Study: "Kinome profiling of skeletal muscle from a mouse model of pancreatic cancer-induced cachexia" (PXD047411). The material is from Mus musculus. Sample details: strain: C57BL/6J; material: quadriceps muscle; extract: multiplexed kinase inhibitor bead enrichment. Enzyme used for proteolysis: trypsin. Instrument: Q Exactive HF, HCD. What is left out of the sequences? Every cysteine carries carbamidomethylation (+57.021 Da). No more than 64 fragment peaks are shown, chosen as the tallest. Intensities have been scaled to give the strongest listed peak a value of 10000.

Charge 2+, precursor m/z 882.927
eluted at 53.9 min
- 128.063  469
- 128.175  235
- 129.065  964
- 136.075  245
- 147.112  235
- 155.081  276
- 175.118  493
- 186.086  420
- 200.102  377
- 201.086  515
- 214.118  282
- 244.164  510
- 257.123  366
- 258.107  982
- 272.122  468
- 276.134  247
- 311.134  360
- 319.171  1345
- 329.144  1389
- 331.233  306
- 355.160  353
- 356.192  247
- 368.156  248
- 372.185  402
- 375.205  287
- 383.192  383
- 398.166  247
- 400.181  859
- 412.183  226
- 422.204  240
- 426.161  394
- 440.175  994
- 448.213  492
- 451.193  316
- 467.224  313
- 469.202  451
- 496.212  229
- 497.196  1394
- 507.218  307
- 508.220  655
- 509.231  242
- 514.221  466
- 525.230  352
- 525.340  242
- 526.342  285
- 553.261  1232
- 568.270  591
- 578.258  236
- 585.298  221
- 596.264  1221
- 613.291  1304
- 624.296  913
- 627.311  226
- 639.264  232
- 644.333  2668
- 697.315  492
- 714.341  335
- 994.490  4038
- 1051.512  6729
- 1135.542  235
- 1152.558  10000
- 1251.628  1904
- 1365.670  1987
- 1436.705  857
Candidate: GAEAANVTGPD(-18.01)GVPVEGSR
Confidence: 85%
Calculated monoisotopic mass: 1763.8438 Da; Explained intensity: 80%; Bond coverage: 12 of 18; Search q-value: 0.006; Precursor neutral mass: 1763.839 Da; Residues whose order the peaks leave open: G1-A2, P10-V13, P14-V15, G17-S18
Fragment ions: 175.12 [y1] | 319.17 [y3] | 448.21 [y4] | 644.33 [y6] | 994.49 [y10] | 1051.51 [y11] | 1152.56 [y12] | 1251.63 [y13] | 1365.67 [y14] | 1436.71 [y15] | 129.07 [b2] | 258.11 [b3] | 329.14 [b4] | 400.18 [b5] | 514.22 [b6] | 613.29 [b7] | 714.34 [b8] | 627.31 [y6-NH3] | 1135.54 [y12-NH3] | 568.27 [y12-NH3++] | 311.13 [b4-H2O] | 496.21 [b6-H2O] | 497.20 [b6-NH3] | 596.26 [b7-NH3] | 697.32 [b8-NH3] | 372.19 [a5] | 585.30 [a7] | 155.08 [internal GP] | 186.09 [internal AN] | 201.09 [internal AE] | 214.12 [internal NV] | 257.12 [internal AAN] | 272.12 [internal AEA] | 356.19 [internal AANV] | 383.19 [internal PVEG]